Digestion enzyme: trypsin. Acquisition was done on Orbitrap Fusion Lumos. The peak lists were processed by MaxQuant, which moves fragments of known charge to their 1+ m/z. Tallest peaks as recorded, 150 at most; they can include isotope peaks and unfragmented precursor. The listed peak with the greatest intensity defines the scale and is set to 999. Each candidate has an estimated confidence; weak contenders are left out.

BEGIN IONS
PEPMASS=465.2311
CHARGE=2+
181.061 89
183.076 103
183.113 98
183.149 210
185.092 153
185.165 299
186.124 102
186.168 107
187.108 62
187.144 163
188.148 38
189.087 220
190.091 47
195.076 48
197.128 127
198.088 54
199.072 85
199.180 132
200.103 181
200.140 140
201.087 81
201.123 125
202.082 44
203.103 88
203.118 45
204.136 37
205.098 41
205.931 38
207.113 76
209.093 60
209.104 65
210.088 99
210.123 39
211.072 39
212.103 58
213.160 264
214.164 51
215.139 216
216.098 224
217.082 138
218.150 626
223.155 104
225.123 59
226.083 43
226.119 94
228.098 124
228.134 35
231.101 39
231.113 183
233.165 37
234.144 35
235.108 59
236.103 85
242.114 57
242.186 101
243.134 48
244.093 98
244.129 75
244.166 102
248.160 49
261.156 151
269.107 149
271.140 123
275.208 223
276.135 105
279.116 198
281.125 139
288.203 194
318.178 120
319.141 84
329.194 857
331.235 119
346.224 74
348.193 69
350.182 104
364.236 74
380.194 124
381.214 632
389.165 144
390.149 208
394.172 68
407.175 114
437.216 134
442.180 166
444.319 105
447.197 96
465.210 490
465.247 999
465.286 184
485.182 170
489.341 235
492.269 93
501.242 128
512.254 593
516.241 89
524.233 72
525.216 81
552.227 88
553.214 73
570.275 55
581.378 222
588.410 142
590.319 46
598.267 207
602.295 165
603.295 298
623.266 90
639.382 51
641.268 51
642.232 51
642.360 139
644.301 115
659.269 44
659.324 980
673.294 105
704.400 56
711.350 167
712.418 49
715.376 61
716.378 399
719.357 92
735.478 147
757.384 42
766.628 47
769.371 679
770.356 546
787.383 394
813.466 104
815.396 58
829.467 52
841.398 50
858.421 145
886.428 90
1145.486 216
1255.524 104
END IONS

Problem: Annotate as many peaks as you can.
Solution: y2 at 218.150, y3 at 381.214, y4 at 512.254, y5 at 659.324, y6 at 787.383, y7 at 858.421, b3 at 271.140, y2-18 at 200.140, y2-17 at 201.123, y6-17 at 770.356, y7-17 at 841.398, internal-QFM at 407.175, internal-FMY at 442.180

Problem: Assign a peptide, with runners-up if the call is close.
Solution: AAQFMYAK
Posterior probability: 0.99

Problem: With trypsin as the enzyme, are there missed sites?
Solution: Count: 0.

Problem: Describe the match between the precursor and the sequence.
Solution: Theory gives m/z 465.2311; the error is then 0.0 ppm.

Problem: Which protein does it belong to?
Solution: Superkiller protein 3 (SKI3, P17883), residues 1089 to 1096.